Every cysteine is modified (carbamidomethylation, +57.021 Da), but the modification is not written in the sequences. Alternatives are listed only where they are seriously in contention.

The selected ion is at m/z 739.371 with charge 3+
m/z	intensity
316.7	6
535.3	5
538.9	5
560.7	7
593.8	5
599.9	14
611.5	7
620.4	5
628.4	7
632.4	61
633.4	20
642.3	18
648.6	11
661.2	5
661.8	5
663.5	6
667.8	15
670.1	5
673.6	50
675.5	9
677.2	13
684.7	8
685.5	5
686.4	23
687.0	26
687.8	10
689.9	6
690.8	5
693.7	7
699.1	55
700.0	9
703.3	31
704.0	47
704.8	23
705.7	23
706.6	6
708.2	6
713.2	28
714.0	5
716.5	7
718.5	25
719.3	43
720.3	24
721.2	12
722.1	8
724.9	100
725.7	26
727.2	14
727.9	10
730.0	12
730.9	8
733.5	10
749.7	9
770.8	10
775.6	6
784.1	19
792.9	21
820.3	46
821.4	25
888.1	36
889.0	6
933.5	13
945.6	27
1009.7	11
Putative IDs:
  TPKDYREETYLTSPVFNR: 99%
PTMs: none | Chemical formula: C99H150N26O32 | Monoisotopic mass: 2215.0909 Da | Precursor neutral mass: 2215.091 Da | Order taken from the database: T1-P2, Y5-T9, V15-R18
Identified fragments: 316.7: y5^2 | 535.3: y4 | 560.7: b9^2 | 632.4: y5 | 633.4: y5 isotope | 642.3: b10^2 | 673.6: y16^3 | 699.1: b11^2 | 719.3: y6 | 720.3: y6 isotope | 749.7: b12^2 | 784.1: b13-18^2 | 792.9: b13^2 | 820.3: y7 | 821.4: y7 isotope | 888.1: y14^2 | 933.5: y8 | 945.6: y15^2 | 1009.7: y16^2

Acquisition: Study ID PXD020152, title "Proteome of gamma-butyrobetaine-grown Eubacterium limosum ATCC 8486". The sample derives from Eubacterium limosum. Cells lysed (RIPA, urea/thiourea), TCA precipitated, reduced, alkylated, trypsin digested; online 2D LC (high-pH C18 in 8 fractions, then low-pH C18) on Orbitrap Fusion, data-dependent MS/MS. Conditions of this sample: strain: ATCC 8486; genome: CP019962.1; material: cells; treatment: gamma-butyrobetaine as growth substrate; dose: 50 mM; medium: defined anaerobic low salt medium. Peptides were produced with trypsin as the protease. The instrument in this experiment was Orbitrap Fusion. Fragment tolerance: 0.5 m/z.